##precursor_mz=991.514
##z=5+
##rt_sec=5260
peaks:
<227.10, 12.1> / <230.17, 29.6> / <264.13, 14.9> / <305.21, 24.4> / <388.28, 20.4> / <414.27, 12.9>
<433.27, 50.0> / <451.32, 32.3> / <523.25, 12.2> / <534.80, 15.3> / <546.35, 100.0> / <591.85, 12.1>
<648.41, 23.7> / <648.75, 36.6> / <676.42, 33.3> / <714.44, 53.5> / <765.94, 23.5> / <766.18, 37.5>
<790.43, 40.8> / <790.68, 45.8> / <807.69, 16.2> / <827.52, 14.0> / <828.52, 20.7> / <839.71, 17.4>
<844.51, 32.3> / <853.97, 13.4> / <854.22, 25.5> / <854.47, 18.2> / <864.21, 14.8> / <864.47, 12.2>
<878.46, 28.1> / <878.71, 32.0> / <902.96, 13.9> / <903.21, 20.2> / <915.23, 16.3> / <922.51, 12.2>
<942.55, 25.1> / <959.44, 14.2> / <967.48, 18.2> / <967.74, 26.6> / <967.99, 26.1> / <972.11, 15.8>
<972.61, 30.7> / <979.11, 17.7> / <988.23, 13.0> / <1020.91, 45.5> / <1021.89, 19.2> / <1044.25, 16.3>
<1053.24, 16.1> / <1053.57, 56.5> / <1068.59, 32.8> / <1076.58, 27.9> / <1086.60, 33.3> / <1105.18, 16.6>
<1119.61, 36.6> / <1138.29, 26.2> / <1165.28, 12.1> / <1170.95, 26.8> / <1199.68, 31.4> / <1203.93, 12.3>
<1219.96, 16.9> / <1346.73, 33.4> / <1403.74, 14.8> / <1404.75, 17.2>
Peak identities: 305.21 tag ion | 433.27 b1 | 451.32 y1 | 523.25 internal-PPAQE | 546.35 b2 | 648.41 y9^3 | 648.75 y9^3 iso1 | 676.42 y3 | 714.44 b4 | 827.52 b5 | 844.51 y5 | 942.55 b6 | 972.11 y9^2 | 972.61 y9^2 iso1 | 1053.24 y20^3 | 1053.57 y20^3 iso1 | 1068.59 b8-H2O | 1086.60 b8 | 1199.68 b9 | 1346.73 b10 | 1403.74 b11 | 1404.75 b11 iso1
Hits:
1) (+304.21)-QLPALDGSLM(+15.99)GPES(+79.97)PPAQEEEAPVS(+79.97)PHK(+304.21)K(+304.21)PAPQK(+304.21) | 90%
Modified residues: a TMTpro tag on the N-terminus, oxidation on M10, phosphorylation on S14, phosphorylation on S25, a TMTpro tag on K28, a TMTpro tag on K29 and a TMTpro tag on K34
Species: Homo sapiens
Neutral mass: 4952.534 Da
Residues the ladder does not order: P3-A4, G7-S8, P12-S14, P15-S25, P26-K29, P30-A31, P32-Q33

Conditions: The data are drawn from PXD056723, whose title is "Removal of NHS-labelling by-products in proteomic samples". Species listed for the study: Homo sapiens and Bos taurus. Sample conditions: strain: Expi293; material: cell line tryptic peptides; treatment: pooled quench conditions; extract: phosphopeptide enriched (Zr IMAC); pooled channels: Tris, hydroxylamine, methylamine quench. Digestion was done with trypsin. Spectra from Orbitrap Ascend, fragmentation method HCD.